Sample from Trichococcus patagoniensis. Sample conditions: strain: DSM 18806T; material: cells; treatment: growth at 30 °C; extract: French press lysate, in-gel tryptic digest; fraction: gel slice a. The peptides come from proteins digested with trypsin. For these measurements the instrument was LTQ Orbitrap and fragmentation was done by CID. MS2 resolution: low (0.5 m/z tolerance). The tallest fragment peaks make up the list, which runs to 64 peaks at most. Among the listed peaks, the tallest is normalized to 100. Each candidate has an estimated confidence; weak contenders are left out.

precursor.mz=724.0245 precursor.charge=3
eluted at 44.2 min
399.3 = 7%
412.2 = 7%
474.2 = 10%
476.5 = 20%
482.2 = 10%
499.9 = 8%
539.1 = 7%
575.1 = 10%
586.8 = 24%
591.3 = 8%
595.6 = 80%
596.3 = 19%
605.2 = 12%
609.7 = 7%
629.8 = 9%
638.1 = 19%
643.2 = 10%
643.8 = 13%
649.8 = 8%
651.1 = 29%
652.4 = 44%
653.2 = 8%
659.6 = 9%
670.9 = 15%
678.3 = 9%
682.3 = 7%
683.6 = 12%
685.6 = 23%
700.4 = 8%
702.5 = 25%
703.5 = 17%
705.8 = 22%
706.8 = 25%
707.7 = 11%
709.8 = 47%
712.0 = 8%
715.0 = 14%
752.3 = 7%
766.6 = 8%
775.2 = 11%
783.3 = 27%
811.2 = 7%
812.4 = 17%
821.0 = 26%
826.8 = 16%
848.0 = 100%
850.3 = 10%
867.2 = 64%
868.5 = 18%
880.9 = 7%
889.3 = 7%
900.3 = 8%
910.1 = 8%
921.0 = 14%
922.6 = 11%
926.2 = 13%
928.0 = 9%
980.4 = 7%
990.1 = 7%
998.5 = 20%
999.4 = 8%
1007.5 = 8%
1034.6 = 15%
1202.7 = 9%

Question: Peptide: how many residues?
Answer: Peptide length = 18 residues.

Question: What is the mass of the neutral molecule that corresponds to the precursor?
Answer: 2169.052 Da, which is the difference m/z − 1.00728 multiplied by 3.

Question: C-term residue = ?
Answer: Arginine [R].

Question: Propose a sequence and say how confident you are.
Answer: NKQLAM(+15.99)LDM(+15.99)ILDFETEAR (confidence 99%)

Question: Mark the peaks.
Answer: {"y4+": 476.5, "y7+": 867.2, "y11++": 678.3, "b6+": 702.5, "b10++": 595.6, "b11++": 652.4, "b12++": 709.8, "b14++": 848.0, "b17++": 998.5}

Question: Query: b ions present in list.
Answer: b6, b10, b11, b12, b14 and b17.

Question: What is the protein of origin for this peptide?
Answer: V-type ATP synthase alpha chain (atpA, A0A2T5IRF4), residues 516 to 533.

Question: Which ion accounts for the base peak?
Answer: The peak at m/z 848.0 is assigned to b14++, which represents the first 14 residues (NKQLAMLDMILDFE), charge 2+.

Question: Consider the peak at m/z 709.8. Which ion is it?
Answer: At m/z 709.8: b12++, corresponding to the first 12 residues (NKQLAMLDMILD), charge 2+.